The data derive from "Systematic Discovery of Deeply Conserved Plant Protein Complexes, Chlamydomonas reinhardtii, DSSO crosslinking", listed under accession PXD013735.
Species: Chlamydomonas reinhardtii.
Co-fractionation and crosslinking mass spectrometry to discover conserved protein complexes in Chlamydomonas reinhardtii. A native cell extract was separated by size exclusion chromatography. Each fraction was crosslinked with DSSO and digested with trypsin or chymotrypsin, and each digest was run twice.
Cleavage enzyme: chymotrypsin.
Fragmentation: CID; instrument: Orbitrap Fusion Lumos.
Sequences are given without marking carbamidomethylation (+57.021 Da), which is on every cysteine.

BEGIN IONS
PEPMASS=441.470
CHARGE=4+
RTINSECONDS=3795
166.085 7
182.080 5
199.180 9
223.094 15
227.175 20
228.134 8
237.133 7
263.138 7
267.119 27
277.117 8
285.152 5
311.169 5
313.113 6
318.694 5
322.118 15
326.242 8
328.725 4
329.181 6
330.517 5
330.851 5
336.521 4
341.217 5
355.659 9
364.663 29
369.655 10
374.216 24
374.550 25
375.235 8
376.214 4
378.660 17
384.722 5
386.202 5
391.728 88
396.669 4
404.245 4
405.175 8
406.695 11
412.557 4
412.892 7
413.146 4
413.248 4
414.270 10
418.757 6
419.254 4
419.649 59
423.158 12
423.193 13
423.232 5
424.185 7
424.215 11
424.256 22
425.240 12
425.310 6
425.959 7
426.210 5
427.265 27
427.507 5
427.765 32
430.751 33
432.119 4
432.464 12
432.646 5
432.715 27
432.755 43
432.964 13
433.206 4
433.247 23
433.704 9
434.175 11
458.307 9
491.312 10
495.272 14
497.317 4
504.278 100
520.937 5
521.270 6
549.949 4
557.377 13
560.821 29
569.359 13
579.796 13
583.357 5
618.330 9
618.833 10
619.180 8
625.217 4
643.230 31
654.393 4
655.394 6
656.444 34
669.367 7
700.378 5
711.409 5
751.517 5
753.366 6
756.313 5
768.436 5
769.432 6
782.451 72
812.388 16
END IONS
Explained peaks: 504.278 -> y8++, 430.751 -> y7-H2O++, 643.230 -> b6, 560.821 -> y9++, 374.550 -> y9+++ 13C, 374.216 -> y9+++, 378.660 -> b7++, 322.118 -> b6++, 495.272 -> y8-H2O++, 423.158 -> b4-H2O, 434.175 -> b8-H2O++, 369.655 -> b7-H2O++, 618.833 -> y10++ 13C, 618.330 -> y10++, 375.235 -> y6++, 166.085 -> y1, 313.113 -> b6-H2O++, 521.270 -> y13+++ 13C, 318.694 -> y5++, 520.937 -> y13+++, 756.313 -> b7, 412.557 -> y10+++, 336.521 -> y8+++, 625.217 -> b6-H2O, 549.949 -> y14+++
Best hit: DSHTSDLEEISRKVF
P(correct): 99%
PTMs: none
Chemical formula: C75H119N21O28
Theoretical neutral mass: 1761.8533 Da
Matched intensity: 29%
Bonds covered: 8 of 14
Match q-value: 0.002
Protein match: Photosystem I P700 chlorophyll a apoprotein A1 (psaA, P12154)